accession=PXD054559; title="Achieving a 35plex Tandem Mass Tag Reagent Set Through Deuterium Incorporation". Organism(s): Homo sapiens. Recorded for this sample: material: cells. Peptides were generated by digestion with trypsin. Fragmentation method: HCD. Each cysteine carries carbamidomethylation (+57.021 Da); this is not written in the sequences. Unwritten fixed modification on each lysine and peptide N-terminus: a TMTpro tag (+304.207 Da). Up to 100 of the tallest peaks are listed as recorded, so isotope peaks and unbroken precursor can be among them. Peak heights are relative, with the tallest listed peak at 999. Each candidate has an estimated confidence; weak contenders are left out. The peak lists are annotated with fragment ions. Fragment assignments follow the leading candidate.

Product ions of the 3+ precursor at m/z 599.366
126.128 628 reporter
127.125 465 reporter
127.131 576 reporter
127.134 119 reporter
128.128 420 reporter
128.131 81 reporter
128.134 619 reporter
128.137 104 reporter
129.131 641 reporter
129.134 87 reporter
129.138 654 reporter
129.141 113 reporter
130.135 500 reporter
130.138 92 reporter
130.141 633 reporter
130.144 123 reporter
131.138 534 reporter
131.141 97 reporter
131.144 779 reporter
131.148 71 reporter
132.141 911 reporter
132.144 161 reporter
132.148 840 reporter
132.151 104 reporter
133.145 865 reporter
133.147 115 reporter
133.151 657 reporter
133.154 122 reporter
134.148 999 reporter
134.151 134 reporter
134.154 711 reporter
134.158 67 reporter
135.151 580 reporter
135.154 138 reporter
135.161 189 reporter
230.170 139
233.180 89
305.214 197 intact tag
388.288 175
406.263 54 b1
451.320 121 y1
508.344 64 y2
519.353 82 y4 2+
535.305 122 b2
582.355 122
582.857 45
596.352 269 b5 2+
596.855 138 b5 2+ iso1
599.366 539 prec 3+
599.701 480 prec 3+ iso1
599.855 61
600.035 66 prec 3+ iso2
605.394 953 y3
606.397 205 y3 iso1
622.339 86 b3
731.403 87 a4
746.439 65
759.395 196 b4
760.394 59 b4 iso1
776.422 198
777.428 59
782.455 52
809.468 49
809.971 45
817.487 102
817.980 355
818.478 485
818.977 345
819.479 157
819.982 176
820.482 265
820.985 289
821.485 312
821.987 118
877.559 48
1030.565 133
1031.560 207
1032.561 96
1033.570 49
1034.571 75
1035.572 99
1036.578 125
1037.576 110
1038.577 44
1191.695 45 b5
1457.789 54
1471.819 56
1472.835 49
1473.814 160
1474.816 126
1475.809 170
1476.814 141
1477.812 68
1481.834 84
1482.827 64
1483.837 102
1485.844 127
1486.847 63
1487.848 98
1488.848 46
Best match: TESHKPGK
Reliability: secure, 99%
Calculated monoisotopic mass: 1795.0774 Da
Share of listed intensity explained: 74%
Backbone bonds with an ion: 7 of 7
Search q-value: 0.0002
Protein match: Histone H2A type 2-B (H2AC21, Q8IUE6)
Organism: Homo sapiens
Measured neutral mass: 1795.076 Da
Residues whose order the peaks leave open: none